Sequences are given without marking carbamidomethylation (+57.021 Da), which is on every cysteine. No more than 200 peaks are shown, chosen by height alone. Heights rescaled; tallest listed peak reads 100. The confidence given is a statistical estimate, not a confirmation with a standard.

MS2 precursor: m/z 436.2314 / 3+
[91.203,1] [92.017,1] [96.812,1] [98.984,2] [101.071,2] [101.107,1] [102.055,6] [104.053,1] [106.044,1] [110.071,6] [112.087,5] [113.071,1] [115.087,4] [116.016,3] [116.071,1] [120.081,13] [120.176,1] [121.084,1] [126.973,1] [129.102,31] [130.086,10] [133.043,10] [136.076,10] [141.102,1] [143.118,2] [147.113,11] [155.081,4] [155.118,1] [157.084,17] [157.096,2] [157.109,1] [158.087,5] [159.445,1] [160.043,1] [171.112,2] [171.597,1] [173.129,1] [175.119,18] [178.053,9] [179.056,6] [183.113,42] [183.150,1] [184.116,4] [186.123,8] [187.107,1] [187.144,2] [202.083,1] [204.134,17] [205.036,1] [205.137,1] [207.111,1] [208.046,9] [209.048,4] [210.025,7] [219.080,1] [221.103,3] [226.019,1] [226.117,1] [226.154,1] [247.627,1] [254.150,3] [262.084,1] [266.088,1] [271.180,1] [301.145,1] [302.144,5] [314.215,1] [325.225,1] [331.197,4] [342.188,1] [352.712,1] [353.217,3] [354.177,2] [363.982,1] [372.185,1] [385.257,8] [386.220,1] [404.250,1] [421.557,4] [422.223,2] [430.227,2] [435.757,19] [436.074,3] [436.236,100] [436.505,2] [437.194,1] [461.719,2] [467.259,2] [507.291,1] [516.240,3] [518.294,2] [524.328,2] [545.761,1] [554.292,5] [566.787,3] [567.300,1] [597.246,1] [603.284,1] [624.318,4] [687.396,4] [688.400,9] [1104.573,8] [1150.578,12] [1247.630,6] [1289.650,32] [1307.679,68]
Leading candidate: RGQTCYRPLR
ID confidence: very likely, 90%
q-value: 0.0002
Neutral mass: 1305.672 Da
Stretches of unproven order: G2-Q3, T4-C5, P8-L9
Matched peaks:
101.07 → imm. Q
112.09 → imm. R-NH3
133.04 → imm. C(cam)
136.08 → imm. Y
157.11 → y1-H2O
171.60 → b3²⁺
175.12 → y1
271.18 → y4²⁺
342.19 → b3
352.71 → y5²⁺
385.26 → y3
430.23 → precursor-H2O³⁺
461.72 → b7²⁺
524.33 → y4-NH3
566.79 → b9²⁺
687.40 → y5-NH3
1150.58 → y9

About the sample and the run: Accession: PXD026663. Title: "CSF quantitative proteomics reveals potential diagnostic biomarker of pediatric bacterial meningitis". The biological material was derived from Homo sapiens. Sample details: material: cerebrospinal fluid. Proteins were digested with trypsin. The spectra were recorded on Q Exactive. The peak lists were processed by MaxQuant, which moves fragments of known charge to their 1+ m/z.